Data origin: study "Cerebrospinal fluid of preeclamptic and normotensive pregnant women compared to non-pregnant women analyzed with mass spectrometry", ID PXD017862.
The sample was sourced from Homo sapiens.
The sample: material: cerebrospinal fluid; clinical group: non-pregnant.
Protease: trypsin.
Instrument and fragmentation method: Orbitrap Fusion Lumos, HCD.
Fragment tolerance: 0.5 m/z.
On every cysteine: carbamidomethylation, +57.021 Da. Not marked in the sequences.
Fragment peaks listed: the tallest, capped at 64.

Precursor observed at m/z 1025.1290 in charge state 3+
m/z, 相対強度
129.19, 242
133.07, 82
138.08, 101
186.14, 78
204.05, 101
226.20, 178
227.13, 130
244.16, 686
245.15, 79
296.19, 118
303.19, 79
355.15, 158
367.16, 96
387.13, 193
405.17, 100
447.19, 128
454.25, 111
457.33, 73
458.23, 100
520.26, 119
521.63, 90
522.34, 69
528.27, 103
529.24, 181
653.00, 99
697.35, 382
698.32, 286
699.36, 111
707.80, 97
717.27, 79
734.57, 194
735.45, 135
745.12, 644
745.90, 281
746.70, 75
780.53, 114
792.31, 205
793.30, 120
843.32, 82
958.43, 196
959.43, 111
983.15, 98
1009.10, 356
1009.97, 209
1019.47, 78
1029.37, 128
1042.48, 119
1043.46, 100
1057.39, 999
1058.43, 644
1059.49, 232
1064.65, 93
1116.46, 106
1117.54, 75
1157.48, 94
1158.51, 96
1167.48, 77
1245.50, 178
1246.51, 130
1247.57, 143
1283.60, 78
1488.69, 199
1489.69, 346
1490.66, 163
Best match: KLYDYCDVPQ[Deamidated]CAAPSFDCGKPQVEPK (prob. 95%)
Modifications: deamidation on Q10
Elemental formula: C134H201N33O44S3
Monoisotopic mass: 3072.3667 Da
Share of listed intensity explained: 47%
Cleavages seen: 13 of 25
From protein: Plasminogen (PLG, P00747)
Location: 550-575
Organism: Homo sapiens
Annotation: {"b8+": 1057.39, "y2+": 244.16, "y13++": 745.12, "y6+": 697.35, "y18++": 1009.10, "y13+": 1488.69, "b7+": 958.43, "b3-H2O+": 387.13, "b8++": 529.24, "y2-H2O+": 226.20, "y3-H2O+": 355.15, "y9+": 1042.48, "b4+": 520.26, "y14++": 780.53, "b7+ iso1": 959.43, "y4-H2O+": 454.25, "b3+": 405.17, "y9+ iso1": 1043.46, "y11++": 653.00, "y10+": 1157.48, "b6+": 843.32, "b10+": 1283.60, "precursor-H2O+++": 1019.47}